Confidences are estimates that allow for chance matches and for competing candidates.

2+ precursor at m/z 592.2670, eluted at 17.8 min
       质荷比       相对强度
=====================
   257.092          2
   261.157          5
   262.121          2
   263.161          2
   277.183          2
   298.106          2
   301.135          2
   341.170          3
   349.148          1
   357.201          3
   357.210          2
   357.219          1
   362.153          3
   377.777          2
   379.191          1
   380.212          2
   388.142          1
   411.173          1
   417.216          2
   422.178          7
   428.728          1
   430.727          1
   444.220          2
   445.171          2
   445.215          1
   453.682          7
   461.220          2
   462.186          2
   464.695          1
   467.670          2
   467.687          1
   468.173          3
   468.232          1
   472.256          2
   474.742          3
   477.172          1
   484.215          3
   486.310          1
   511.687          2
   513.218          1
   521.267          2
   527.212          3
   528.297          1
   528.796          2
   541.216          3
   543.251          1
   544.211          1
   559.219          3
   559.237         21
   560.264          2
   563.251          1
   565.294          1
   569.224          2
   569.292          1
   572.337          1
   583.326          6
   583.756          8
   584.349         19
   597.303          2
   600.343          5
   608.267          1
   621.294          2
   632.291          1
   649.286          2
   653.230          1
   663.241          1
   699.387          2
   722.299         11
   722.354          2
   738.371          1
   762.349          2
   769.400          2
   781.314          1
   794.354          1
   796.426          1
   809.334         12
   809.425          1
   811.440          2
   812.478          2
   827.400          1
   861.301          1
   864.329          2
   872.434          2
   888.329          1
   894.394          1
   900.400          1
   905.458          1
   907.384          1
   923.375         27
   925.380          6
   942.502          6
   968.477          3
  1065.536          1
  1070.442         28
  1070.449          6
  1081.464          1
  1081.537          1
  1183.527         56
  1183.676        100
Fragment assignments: 422.178: y3 +C(+57.02)SR; 559.237: y4 +H; 722.299: y5 +Y; 809.334: y6 +S; 923.375: y7 +N; 462.186: y7^2; 1070.449: y8 +F; 261.157: b2 +IF; 762.349: b6; 541.216: y4-H2O; 453.682: y7-NH3^2; 527.212: y8-NH3^2; 444.220: b4-H2O; 445.215: b4-NH3; 608.267: b5-NH3; 583.756: precursor-NH3^2; 1183.527: precursor; 349.148: internal-FNS
Candidate: IFNSYHC(+57.02)SR
Reliability: 0.99
Other possibilities: none
Mods: carbamidomethylation on C7
Formula: C51H74N16O15S
Monoisotopic mass: 1182.5240 Da
Precursor mass error: -3.9 ppm
Explained intensity: 38%
Protein match: Type-5 uracil-DNA glycosylase (CCNA_01618, A0A0H3C7W0)
Species: Caulobacter vibrioides
Measured neutral mass: 1182.519 Da

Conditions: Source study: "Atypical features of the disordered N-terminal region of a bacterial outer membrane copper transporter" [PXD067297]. The sample originates from Caulobacter vibrioides NA1000. Sample details: strain: NA1000; medium: PYE. Peptides were generated by digestion with trypsin. Data were collected on timsTOF Pro.